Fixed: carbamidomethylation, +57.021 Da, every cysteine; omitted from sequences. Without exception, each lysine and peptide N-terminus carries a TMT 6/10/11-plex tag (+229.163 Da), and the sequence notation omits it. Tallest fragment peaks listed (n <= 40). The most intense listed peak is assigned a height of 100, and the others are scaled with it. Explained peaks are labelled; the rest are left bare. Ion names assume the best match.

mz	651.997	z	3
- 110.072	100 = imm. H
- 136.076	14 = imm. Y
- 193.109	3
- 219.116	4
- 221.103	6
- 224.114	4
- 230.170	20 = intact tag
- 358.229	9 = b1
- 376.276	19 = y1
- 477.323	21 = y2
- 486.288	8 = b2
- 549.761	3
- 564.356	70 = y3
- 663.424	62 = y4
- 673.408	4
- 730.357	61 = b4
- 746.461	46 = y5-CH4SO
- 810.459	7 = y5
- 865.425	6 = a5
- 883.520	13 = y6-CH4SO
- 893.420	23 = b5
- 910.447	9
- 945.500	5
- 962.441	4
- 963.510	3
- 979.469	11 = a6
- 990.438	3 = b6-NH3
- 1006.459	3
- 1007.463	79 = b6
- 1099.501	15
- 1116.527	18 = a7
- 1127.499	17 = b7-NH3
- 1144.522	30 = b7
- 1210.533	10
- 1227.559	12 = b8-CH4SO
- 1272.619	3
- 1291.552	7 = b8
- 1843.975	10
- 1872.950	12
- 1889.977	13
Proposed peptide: QQEDYNHM[Oxidation]VSTK (confidence 99%)
Matched intensity: 86%
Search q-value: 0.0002
Neutral mass: 1952.969 Da

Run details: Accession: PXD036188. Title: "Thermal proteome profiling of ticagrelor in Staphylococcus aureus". In terms of species, the sample is from Staphylococcus aureus. Recorded for this sample: tmt mix: ticagrelor doses and temperatures (2D thermal proteome profiling). The proteins were cleaved with trypsin. Instrument used: Q Exactive.